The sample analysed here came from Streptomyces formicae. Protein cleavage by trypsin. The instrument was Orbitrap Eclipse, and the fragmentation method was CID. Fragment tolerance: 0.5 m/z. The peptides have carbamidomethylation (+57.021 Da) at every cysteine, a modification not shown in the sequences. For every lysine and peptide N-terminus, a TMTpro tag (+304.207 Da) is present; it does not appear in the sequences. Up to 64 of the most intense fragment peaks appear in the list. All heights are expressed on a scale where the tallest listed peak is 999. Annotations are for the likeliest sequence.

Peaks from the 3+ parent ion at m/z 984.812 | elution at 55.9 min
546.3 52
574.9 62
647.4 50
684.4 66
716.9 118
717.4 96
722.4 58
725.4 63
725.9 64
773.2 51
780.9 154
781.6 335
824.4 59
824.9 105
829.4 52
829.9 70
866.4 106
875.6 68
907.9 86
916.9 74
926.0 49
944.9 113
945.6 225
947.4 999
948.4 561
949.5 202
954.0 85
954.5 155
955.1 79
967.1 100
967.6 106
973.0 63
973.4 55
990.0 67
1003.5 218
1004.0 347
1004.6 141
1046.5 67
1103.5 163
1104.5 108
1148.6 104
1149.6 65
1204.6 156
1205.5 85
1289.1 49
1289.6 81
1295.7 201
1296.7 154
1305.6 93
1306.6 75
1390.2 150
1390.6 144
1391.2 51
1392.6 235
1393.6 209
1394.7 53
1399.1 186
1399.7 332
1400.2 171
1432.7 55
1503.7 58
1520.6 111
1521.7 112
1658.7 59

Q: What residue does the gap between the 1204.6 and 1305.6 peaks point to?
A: That is a gap of 101.0, so it matches threonine (T) (residue mass 101.0).

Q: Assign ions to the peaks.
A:
722.4	y6
947.4	y9 +PGA
1046.5	y10 +V
1103.5	y11 +G
1204.6	y12 +T
1305.6	y13 +T
1392.6	y14 +S
1520.6	y15 +Q
829.4	y16(2+) +H
1289.1	y26(2+)
546.3	b3 +AGL
647.4	b4 +T
1148.6	b10
1295.7	b11 +F
1432.7	b12 +H
780.9	b13(2+) +Q
824.9	b14(2+) +S
954.5	b17(2+) +TTG
1004.0	b18(2+) +V
1390.2	b26(2+)
1503.7	y15-NH3
944.9	b17-H2O(2+)
716.9	b12(2+) or y21(3+)
866.4	b15-NH3(2+) or b15-H2O(2+)
948.4	y9 isotope
1104.5	y11 isotope
1149.6	b10 isotope
1205.5	y12 isotope
1296.7	b11 isotope
1306.6	y13 isotope
1393.6	y14 isotope
1521.7	y15 isotope

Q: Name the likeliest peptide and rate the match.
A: AGLTGTGSQAFHQSTTGVPGASEESDR
Confidence in the match: 0.99

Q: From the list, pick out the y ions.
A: y6, y9, y10, y11, y12, y13, y14, y15, y16 and y26.